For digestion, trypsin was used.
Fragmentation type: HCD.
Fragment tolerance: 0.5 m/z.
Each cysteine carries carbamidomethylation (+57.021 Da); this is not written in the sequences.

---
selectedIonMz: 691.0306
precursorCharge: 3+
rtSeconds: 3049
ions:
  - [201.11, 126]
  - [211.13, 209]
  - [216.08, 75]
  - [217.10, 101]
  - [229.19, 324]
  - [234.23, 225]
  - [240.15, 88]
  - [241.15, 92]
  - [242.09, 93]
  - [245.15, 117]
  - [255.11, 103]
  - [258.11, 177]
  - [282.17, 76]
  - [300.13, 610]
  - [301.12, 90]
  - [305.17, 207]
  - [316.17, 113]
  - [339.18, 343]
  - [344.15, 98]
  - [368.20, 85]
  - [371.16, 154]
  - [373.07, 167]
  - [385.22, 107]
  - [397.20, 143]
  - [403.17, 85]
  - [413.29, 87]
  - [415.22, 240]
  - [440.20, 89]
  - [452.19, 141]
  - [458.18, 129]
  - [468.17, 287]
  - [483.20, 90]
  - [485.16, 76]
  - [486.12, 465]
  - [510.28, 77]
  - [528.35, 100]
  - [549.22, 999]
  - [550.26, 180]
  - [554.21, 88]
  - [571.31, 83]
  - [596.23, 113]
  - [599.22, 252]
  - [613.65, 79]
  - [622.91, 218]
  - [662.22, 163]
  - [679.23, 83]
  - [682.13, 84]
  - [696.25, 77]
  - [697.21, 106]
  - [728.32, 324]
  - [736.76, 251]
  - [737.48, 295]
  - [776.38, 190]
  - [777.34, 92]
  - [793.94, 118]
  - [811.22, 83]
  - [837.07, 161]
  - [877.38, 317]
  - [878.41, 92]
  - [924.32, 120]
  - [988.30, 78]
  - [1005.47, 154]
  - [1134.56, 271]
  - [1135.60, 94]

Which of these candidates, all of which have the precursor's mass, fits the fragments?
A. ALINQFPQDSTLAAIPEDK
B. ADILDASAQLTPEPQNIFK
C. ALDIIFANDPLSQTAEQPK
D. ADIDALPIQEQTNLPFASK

Choice D (ADIDALPIQEQTNLPFASK). A count of matched b and y ions gives 1 for A, 5 for B, 3 for C and 15 for D.

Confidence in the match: 0.99
Fragment assignments:
216.08,y2-H2O
217.10,y2-NH3
234.23,y2
282.17,b3-H2O
300.13,b3
305.17,y3
415.22,b4
452.19,y4
458.18,a5
468.17,b5-H2O
486.12,b5
549.22,y5
550.26,y5 M+1
599.22,b6
662.22,y6
728.32,y13-H2O(2+) or y13-NH3(2+)
736.76,y13(2+)
776.38,y7
777.34,y7 M+1
877.38,y8
878.41,y8 M+1
1005.47,y9
1134.56,y10
1135.60,y10 M+1